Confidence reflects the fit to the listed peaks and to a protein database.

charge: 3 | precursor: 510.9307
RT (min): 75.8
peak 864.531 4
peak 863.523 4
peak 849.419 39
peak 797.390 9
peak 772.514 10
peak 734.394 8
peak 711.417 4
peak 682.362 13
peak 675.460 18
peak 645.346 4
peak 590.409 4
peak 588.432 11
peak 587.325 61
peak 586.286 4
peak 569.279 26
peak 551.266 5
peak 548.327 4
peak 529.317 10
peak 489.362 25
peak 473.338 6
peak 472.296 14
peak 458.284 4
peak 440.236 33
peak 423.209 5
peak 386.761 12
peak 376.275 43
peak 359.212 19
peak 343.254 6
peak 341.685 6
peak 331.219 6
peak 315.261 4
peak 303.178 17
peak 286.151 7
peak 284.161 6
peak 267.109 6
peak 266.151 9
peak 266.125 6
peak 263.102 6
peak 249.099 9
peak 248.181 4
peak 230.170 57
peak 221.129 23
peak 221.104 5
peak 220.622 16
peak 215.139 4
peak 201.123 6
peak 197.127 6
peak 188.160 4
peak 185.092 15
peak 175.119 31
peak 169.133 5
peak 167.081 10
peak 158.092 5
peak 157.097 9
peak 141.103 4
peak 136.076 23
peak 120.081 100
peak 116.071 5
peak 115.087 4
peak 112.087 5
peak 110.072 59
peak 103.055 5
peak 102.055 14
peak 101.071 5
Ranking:
  [TMT6plex]-ELDFDLEHQR (0.99)
Mods: a TMT 6/10/11-plex tag on the N-terminus
Theoretical neutral mass: 1529.7677 Da
Error: +1.7 ppm
Intensity explained: 65%
Observed mass: 1529.770 Da
Residues whose order the peaks leave open: none
Assignments: y1 +R = 175.119; y2 +Q = 303.178; y3 +H = 440.236; y3++ = 220.622; y4 +E = 569.279; y5 +L = 682.362; y5++ = 341.685; y6 +D = 797.390; b1 +[TMT6plex]-E = 359.212; b2 +L = 472.296; b3 +D = 587.325; b4 +F = 734.394; b5 +D = 849.419; y1-NH3 = 158.092; y2-NH3 = 286.151; y3-NH3 = 423.209; y4-H2O = 551.266; a1 = 331.219; int. EH-H2O = 249.099; int. DF = 263.102; int. HQ = 266.125; int. EH = 267.109; imm(Q) = 101.071; imm(E) = 102.055; imm(H) = 110.072; imm(R-NH3) = 112.087; imm(F) = 120.081; intact tag = 230.170

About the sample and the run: Source organism: Canis lupus familiaris. Cerebrospinal fluid proteomes of healthy dogs, dogs with idiopathic epilepsy with or without antiepileptic medication, and dogs with seizures due to structural brain abnormalities were compared. Individual samples were TMT-labelled and multiplexed with a pooled internal standard. The sample: material: cerebrospinal fluid. The digestion used trypsin. Acquired on Q Exactive Plus.